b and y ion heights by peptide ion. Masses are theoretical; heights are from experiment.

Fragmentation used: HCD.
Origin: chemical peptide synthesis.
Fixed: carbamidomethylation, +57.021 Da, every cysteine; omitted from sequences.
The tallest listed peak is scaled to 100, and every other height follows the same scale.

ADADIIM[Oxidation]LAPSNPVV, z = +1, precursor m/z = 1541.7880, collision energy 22
599.304[2%] b6
612.335[70%] y6
683.372[25%] y7
746.339[4%] b7
796.456[7%] y8
859.423[24%] b8
930.460[100%] b9
943.492[12%] y9
1027.513[2%] b10
1056.576[4%] y10
1114.545[6%] b11
1228.588[31%] b12
1424.709[12%] b14

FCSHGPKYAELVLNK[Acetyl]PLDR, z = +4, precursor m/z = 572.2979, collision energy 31
175.119[15%] y1
250.645[14%] y4++
290.146[3%] y2
308.106[4%] b2
335.698[3%] y5++
392.719[2%] y6++
403.230[10%] y3
500.283[100%] y4
524.737[4%] b9++
532.197[3%] b4
589.258[23%] b10++
596.303[14%] b15+++
645.800[55%] b11++
670.388[13%] y5
695.335[27%] b12++
751.877[9%] b13++
784.431[30%] y6
808.898[7%] b14++
897.515[14%] y7
1177.510[4%] b10
1290.594[3%] b11

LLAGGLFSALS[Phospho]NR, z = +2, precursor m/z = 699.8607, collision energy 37
175.119[40%] y1
227.175[100%] b2
289.162[23%] y2
298.213[8%] b3
412.255[16%] b5
640.281[7%] y5
727.313[12%] y6
874.382[13%] y7
1172.546[5%] y11

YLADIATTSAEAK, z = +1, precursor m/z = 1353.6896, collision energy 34
147.113[7%] y1
218.150[24%] y2
277.155[52%] b2
347.193[12%] y3
348.192[23%] b3
418.230[21%] y4
463.219[100%] b4
505.262[48%] y5
576.303[25%] b5
606.309[46%] y6
647.340[16%] b6
707.357[45%] y7
748.388[10%] b7
778.394[42%] y8
849.435[3%] b8
891.478[21%] y9
1006.505[7%] y10
1077.542[10%] y11
1136.547[3%] b11

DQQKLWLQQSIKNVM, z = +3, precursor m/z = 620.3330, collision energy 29
150.058[100%] y1
244.093[57%] b2
249.127[11%] y2
363.170[3%] y3
372.151[20%] b3
400.208[17%] b6++
410.223[5%] y7++
456.751[25%] b7++
474.253[12%] y8++
491.265[32%] y4
500.246[9%] b4
520.780[16%] b8++
530.795[3%] y9++
584.809[9%] b9++
604.349[23%] y5
613.330[35%] b5
623.834[2%] y10++
628.325[9%] b10++
691.381[50%] y6
744.424[12%] y12++
748.915[6%] b12++
799.410[65%] b6
805.936[73%] b13++
808.453[19%] y13++
819.439[40%] y7
855.470[33%] b14++
912.494[40%] b7
947.498[14%] y8
1040.552[12%] b8
1060.582[4%] y9
1168.611[2%] b9
1368.727[3%] b11

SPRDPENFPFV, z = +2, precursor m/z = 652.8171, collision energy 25
118.086[1%] y1
265.155[6%] y2
341.193[2%] b3
362.207[94%] y3
398.683[3%] b7++
456.220[4%] b4
472.217[14%] b8++
509.276[12%] y4
520.743[33%] b9++
594.278[17%] b10++
682.315[5%] b6
796.358[17%] b7
849.414[1%] y7
943.427[100%] b8
1187.548[3%] b10

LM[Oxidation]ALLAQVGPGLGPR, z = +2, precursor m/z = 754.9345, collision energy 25
261.127[26%] b2
272.172[4%] y2
329.193[18%] y3
332.164[44%] b3
442.277[2%] y4
445.248[47%] b4
499.299[2%] y5
558.332[26%] b5
596.352[32%] y6
624.875[2%] y13++
629.369[17%] b6
653.373[100%] y7
698.392[4%] y14++
752.441[43%] y8
757.428[17%] b7
856.496[28%] b8
880.500[48%] y9
913.518[10%] b9
951.537[97%] y10
1064.621[60%] y11
1177.705[15%] y12
1180.676[6%] b12
1237.697[2%] b13
1248.742[36%] y13

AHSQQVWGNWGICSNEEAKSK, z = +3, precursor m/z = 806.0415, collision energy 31
147.113[15%] y1
209.103[95%] b2
234.145[34%] y2
296.135[16%] b3
362.240[20%] y3
419.204[4%] b7++
424.194[10%] b4
433.277[30%] y4
446.722[3%] y8++
447.714[4%] b8++
526.737[24%] y9++
552.253[39%] b5
562.320[16%] y5
583.280[6%] y10++
597.776[7%] b10++
611.790[9%] y11++
626.286[9%] b11++
651.321[70%] b6
691.362[13%] y6
704.830[9%] y12++
790.362[5%] y14++
805.405[23%] y7
837.400[29%] b7
883.402[10%] y15++
892.437[56%] y8
894.422[22%] b8
932.936[3%] y16++
1008.465[44%] b9
1052.468[100%] y9
1104.511[6%] y19++
1165.552[18%] y10
1194.544[7%] b10
1222.573[61%] y11
1251.565[25%] b11
1364.649[8%] b12
1408.653[9%] y12
1522.695[4%] y13
1579.717[9%] y14

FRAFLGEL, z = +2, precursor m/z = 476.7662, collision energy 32
132.102[80%] y1
261.145[1%] y2
304.177[12%] b2
318.166[1%] y3
375.214[6%] b3
522.282[33%] b4
635.366[39%] b5
692.388[90%] b6
821.430[100%] b7

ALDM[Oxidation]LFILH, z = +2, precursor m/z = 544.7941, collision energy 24
156.077[18%] y1
185.128[41%] b2
269.161[14%] y2
300.155[14%] b3
382.245[28%] y3
395.220[3%] y6++
447.191[14%] b4
452.733[63%] y7++
509.276[31%] y8++
529.313[38%] y4
560.275[15%] b5
642.397[24%] y5
707.343[12%] b6
789.433[18%] y6
820.427[7%] b7
904.460[100%] y7
933.511[5%] b8

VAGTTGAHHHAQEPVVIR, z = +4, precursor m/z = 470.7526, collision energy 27
171.113[15%] b2
175.119[4%] y1
288.203[2%] y2
292.200[11%] y5++
387.271[11%] y3
456.269[1%] y8++
484.260[4%] y13+++
486.340[4%] y4
517.943[17%] y14+++
524.799[5%] y9++
551.625[13%] y15+++
570.633[83%] y16+++
583.393[40%] y5
584.784[2%] b12++
593.328[13%] y10++
594.312[100%] y17+++
649.305[6%] b13++
661.857[10%] y11++
697.376[4%] y12++
712.435[10%] y6
725.887[24%] y13++
747.366[1%] b15++
776.411[22%] y14++
826.934[3%] y15++
840.494[9%] y7
855.445[2%] y16++
911.531[7%] y8
969.465[1%] b10
1048.590[4%] y9

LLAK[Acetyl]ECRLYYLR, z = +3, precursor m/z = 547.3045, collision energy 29
175.119[1%] y1
227.175[6%] b2
522.276[4%] y7++
586.798[6%] y8++
671.850[12%] y9++
707.369[100%] y10++
763.911[26%] y11++

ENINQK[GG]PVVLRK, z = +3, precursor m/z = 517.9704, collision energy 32
147.113[2%] y1
244.093[13%] b2
258.187[1%] y4++
303.214[3%] y2
356.247[17%] y6++
357.177[2%] b3
416.298[10%] y3
471.220[2%] b4
477.316[11%] y7++
515.366[26%] y4
541.346[6%] y8++
598.367[18%] y9++
599.278[3%] b5
614.435[14%] y5
654.909[8%] y10++
711.488[100%] y6
711.931[2%] y11++
953.625[4%] y7

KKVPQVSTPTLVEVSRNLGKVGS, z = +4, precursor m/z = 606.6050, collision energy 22
106.050[4%] y1
129.102[6%] b2++
291.192[4%] b5++
340.726[24%] b6++
356.266[6%] b3
384.242[14%] b7++
434.766[49%] b8++
483.293[4%] b9++
508.796[6%] y10++
519.298[96%] y15+++
533.816[4%] b10++
552.981[14%] y16+++
573.317[16%] y11++
581.377[4%] b5
581.992[2%] y17+++
590.358[10%] b11++
622.852[24%] y12++
639.893[4%] b12++
679.394[14%] y13++
680.445[8%] b6
690.051[12%] y20+++
729.917[12%] y14++
765.773[2%] y22+++
767.477[6%] b7
778.444[100%] y15++
828.968[16%] y16++
868.525[18%] b8
872.484[22%] y17++
922.018[4%] y18++